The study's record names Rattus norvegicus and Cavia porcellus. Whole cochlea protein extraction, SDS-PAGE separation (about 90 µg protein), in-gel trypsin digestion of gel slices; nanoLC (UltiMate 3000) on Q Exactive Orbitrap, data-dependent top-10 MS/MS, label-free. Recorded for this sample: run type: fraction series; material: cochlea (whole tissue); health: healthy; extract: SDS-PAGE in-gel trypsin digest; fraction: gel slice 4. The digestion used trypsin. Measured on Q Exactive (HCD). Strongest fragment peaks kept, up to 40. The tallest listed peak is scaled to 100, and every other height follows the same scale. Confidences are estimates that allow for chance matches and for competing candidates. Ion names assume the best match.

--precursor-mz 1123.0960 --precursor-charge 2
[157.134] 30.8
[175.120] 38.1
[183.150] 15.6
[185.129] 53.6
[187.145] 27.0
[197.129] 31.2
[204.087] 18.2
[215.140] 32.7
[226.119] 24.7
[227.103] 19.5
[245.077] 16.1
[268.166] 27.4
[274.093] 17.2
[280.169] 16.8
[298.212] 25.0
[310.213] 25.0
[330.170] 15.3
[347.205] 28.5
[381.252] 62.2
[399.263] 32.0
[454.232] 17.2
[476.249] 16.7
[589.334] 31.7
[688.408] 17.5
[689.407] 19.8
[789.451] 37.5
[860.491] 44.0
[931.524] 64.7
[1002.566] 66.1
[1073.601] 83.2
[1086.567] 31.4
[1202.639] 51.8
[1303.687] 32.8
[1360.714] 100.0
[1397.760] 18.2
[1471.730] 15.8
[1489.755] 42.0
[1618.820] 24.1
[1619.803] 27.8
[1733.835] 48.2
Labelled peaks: 175.120 -> y1 | 347.205 -> y3 | 476.249 -> y4 | 589.334 -> y5 | 688.408 -> y6 | 789.451 -> y7 | 860.491 -> y8 | 931.524 -> y9 | 1002.566 -> y10 | 1073.601 -> y11 | 1202.639 -> y12 | 1303.687 -> y13 | 1360.714 -> y14 | 1489.755 -> y15 | 1618.820 -> y16 | 1733.835 -> y17 | 185.129 -> b2 | 298.212 -> b3 | 399.263 -> b4 | 1471.730 -> y15-H2O | 381.252 -> b4-H2O | 157.134 -> a2 | 187.145 -> LT-CO internal | 197.129 -> LT-H2O internal | 215.140 -> LT internal | 245.077 -> DE internal | 330.170 -> TID internal
Possible peptides:
* ALLTIDEEGTEAAAATVLEATR | 0.99
Elemental formula: C95H161N25O37
Calculated mass: 2244.1485 Da
Matched intensity: 79%
Cleavages seen: 19 of 21
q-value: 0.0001
Protein's organism: Cavia porcellus
Measured neutral mass: 2244.177 Da